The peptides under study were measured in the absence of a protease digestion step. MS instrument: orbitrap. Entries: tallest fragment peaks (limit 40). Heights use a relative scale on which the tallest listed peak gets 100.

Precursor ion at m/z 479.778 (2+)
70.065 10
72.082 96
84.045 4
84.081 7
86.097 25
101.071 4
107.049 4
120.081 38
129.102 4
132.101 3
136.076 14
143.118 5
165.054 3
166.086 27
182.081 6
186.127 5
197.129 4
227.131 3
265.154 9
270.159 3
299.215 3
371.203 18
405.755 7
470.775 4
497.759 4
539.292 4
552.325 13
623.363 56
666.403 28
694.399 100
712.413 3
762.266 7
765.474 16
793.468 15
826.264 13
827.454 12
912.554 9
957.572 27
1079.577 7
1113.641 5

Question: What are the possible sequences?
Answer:
  RQAPVAAVF, 99%

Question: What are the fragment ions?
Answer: y1 166.086; y2 265.154; b4^2 227.131; b5 552.325; b6 623.363; b7 694.399; b8 793.468; a7 666.403; a8 765.474; prec-H2O^2 470.775; internal-PV 197.129; Imm-P 70.065; Imm-V 72.082; Imm-Q-NH3 84.045; Imm-Q 101.071; Imm-F 120.081

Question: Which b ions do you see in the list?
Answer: b4, b5, b6, b7 and b8.

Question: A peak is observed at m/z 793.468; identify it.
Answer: The peak at m/z 793.468 belongs to b8, i.e. the first 8 residues (RQAPVAAV), charge 1+.